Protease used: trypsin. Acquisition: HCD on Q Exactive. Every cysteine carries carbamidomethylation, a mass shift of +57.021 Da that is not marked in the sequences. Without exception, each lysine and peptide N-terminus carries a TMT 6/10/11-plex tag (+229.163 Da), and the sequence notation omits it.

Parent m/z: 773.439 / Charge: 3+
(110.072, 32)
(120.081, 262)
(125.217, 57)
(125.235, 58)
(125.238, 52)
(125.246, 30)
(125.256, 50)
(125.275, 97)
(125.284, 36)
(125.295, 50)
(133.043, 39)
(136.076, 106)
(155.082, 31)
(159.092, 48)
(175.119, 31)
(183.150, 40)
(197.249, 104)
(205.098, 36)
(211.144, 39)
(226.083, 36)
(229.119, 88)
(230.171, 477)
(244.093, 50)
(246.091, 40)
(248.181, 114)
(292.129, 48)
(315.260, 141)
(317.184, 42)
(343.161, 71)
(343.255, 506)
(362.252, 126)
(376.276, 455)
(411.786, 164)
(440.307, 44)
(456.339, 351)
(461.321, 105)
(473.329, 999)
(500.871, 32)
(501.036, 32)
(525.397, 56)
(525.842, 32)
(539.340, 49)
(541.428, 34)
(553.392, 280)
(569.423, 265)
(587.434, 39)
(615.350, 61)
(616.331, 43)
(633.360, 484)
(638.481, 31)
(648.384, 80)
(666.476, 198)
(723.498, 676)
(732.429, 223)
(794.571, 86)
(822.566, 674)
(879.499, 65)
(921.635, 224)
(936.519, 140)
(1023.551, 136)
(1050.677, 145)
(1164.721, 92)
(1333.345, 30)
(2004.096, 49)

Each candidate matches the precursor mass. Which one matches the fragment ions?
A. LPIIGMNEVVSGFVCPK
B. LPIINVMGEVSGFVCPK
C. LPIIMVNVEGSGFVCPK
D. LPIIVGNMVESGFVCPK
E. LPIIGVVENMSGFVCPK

E fits best.

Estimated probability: 99%
Peaks accounted for:
120.08: imm(F)
133.04: imm(C(cam))
183.15: internal-PI-CO
205.10: internal-GF
211.14: internal-PI
226.08: internal-EN-H2O
229.12: internal-VE
230.17: tag ion
244.09: internal-EN
246.09: internal-NM
292.13: internal-SGF
315.26: a1
317.18: y3 2+
343.16: internal-VEN
343.26: b1
376.28: y1
440.31: b2
473.33: y2
525.40: a3
553.39: b3
615.35: y3-H2O
616.33: y3-NH3
633.36: y3
638.48: a4
666.48: b4
723.50: b5
732.43: y4
794.57: a6
822.57: b6
879.50: y5
921.64: b7
936.52: y6
1023.55: y7
1050.68: b8
1164.72: b9